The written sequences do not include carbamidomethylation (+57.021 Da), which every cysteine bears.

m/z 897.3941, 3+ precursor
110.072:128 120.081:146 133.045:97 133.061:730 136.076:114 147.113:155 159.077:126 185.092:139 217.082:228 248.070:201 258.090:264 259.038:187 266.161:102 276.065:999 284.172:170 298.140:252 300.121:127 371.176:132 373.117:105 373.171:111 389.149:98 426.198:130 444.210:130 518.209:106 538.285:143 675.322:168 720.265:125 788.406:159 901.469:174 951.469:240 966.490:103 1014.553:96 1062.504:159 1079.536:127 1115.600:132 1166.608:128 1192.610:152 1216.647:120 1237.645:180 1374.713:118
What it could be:
- DCIDPCLM(+15.99)SDFQLQYLNNYHK, probability 0.90
Formula: C116H172N30O38S3 | Monoisotopic mass: 2689.1611 Da | Precursor mass error: -0.2 ppm | Intensity explained: 53% | Bond coverage: 9 of 20 | Precursor neutral mass: 2689.160 Da
Peaks accounted for:
| m/z | ion |
|---|---|
| 276.065 | b2 |
| 258.090 | internal-PC |
| 951.469 | y7 |
| 248.070 | a2 |
| 284.172 | y2 |
| 675.322 | y5 |
| 788.406 | y6 |
| 1062.504 | y8-NH3 |
| 147.113 | y1 |
| 1192.610 | y9 |
| 120.081 | imm. F |
| 371.176 | internal-PCL |
| 110.072 | imm. H |
| 1079.536 | y8 |
| 720.265 | internal-PCLM(+15.99)SD |
| 136.076 | imm. Y |
| 518.209 | internal-PCLM(+15.99) |
| 373.117 | internal-DPC |
| 266.161 | y2-H2O |
| 389.149 | b3 |

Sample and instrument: Species in the dataset: Spodoptera frugiperda and Trichoplusia ni. Sample conditions: strain: Sf21; material: cells; extract: tryptic peptides, high pH reversed-phase prefractionated; method: MaxQuant Andromeda peak list, HCD FTMS. The enzyme used for digestion was trypsin. Fragment m/z values are singly charged equivalents where a charge could be assigned, and as recorded otherwise.